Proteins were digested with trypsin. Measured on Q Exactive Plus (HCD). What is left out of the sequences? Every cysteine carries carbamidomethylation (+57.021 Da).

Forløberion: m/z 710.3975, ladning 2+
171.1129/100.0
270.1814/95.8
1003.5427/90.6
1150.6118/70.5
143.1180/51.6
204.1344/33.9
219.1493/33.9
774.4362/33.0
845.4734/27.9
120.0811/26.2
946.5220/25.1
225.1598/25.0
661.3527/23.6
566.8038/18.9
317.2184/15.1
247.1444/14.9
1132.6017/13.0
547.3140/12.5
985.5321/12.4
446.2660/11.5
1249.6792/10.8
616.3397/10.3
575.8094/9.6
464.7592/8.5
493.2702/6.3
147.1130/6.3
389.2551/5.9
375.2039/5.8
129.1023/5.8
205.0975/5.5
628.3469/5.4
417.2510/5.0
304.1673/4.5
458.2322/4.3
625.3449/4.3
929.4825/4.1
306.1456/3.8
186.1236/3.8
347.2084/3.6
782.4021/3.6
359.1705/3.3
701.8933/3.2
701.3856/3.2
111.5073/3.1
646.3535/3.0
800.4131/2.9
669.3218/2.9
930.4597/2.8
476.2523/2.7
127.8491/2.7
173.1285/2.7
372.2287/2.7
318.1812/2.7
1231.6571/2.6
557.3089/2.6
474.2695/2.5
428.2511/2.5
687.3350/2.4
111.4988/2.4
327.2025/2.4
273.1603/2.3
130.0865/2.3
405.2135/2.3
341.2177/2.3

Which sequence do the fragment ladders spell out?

The precursor is at m/z 710.3975, its charge is 2+, and its neutral mass is 1418.780 Da.

y ladder, read from the C-terminal end, beginning with water plus a proton (19.018):
y1 147.1130: +128.0952 = K
y2 204.1344: +57.0214 = G
y3 317.2184: +113.0840 = L/I
y4 446.2660: +129.0476 = E
y5 547.3140: +101.0480 = T
y6 661.3527: +114.0387 = N
y7 774.4362: +113.0835 = L/I
y8 845.4734: +71.0372 = A
y9 946.5220: +101.0486 = T
y10 1003.5427: +57.0207 = G
y11 1150.6118: +147.0691 = F
y12 1249.6792: +99.0674 = V
End of the y ladder to MH+: 170.11 = a gap that fits A + V, or G + L/I (order open)

The b ladder begins at 1.007 (a proton) and is read from the N-terminus:
b2 171.1129: +170.1056 = a gap that fits A + V, or G + L/I (order open)
b3 270.1814: +99.0685 = V
b4 417.2510: +147.0696 = F
b5 474.2695: +57.0185 = G
b7 646.3535: +172.0840 = a gap that fits A + T (order open)

From these steps alone: <170.1056>VFGTALNTELGK. L = Leu or Ile.

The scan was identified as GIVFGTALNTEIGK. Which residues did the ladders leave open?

The gap of 170.1056 is GI, calculated 170.106.
Total: 1418.777 Da calculated, 1418.780 Da from the precursor.

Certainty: very high
Assignments:
- y(1), 147.1130
- y(2), 204.1344
- y(3), 317.2184
- y(4), 446.2660
- y(5), 547.3140
- y(6), 661.3527
- y(7), 774.4362
- y(8), 845.4734
- y(9), 946.5220
- y(10), 1003.5427
- y(11), 1150.6118
- y(11)++, 575.8094
- y(12), 1249.6792
- y(12)++, 625.3449
- b(2), 171.1129
- b(3), 270.1814
- b(4), 417.2510
- b(5), 474.2695
- b(7), 646.3535
- y(1)-H2O, 129.1023
- y(1)-NH3, 130.0865
- y(2)-H2O, 186.1236
- y(4)-H2O, 428.2511
- y(9)-H2O++, 464.7592
- y(10)-H2O, 985.5321
- y(10)-H2O++, 493.2702
- y(11)-H2O, 1132.6017
- y(11)-H2O++, 566.8038
- y(12)-H2O++, 616.3397
- b(6)-H2O, 557.3089
- b(7)-H2O, 628.3469
- a(2), 143.1180
- a(4), 389.2551
- parent-H2O++, 701.3856
- internal-FG, 205.0975
- internal-VF-CO, 219.1493
- internal-VF, 247.1444
- internal-VFG, 304.1673
- internal-FGT, 306.1456
- internal-VFGT, 405.2135
- immonium F, 120.0811
- parent-H2O++ isotope, 701.8933